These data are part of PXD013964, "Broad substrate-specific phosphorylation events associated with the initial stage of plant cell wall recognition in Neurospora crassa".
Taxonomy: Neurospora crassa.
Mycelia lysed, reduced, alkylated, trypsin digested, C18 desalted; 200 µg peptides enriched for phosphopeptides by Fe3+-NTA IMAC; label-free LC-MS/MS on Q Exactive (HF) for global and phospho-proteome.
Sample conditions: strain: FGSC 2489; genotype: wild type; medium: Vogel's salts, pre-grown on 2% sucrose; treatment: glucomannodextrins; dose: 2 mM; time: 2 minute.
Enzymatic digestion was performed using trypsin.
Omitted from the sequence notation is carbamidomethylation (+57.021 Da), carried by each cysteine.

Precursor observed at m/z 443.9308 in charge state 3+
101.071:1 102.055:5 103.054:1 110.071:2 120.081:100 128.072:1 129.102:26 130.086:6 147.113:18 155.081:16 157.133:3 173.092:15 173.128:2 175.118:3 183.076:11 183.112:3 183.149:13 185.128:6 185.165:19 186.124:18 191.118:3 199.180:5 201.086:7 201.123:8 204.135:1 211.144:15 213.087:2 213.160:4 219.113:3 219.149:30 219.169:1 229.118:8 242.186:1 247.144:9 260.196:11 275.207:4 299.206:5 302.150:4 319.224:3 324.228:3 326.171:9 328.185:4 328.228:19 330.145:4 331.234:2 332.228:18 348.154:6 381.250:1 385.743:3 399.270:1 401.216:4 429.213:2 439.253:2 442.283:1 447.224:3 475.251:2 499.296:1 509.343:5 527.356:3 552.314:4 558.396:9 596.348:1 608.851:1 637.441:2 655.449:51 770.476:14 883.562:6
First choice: EAFVIDPLIGKK [99%]
PTMs: none; Molecular formula: C63H104N14O17; Theoretical neutral mass: 1328.7704 Da; Precursor mass error: +0.1 ppm; Intensity explained: 85%; Bonds covered: 9 of 11; Species: Neurospora crassa; Stretches of unproven order: E1-A2
Assignments:
imm F 120.08
y6 655.45
int. FV-28 219.15
y1-18 129.10
int. VI-28 185.17
y6^2 328.23
y3 332.23
int. GK 186.12
y1 147.11
int. PL 211.14
a2 173.09
y7 770.48
int. PL-28 183.15
b2-18 183.08
int. IDP 326.17
int. FV 247.14
y5 558.40
int. ID-28 201.12
int. ID 229.12
b2 201.09
y8 883.56
y1-17 130.09
b3 348.15
int. IGK 299.21
int. PLIGK 509.34
a1 102.06
int. VI 213.16
b3-18 330.15
int. VID 328.19
y2 275.21
y7^2 385.74
int. AF-28 191.12
int. AF 219.11
b4 447.22
int. PLI 324.23
int. DP 213.09
b4-18 429.21
int. IDPL 439.25
int. FVID 475.25
int. PLIG 381.25
y8^2 442.28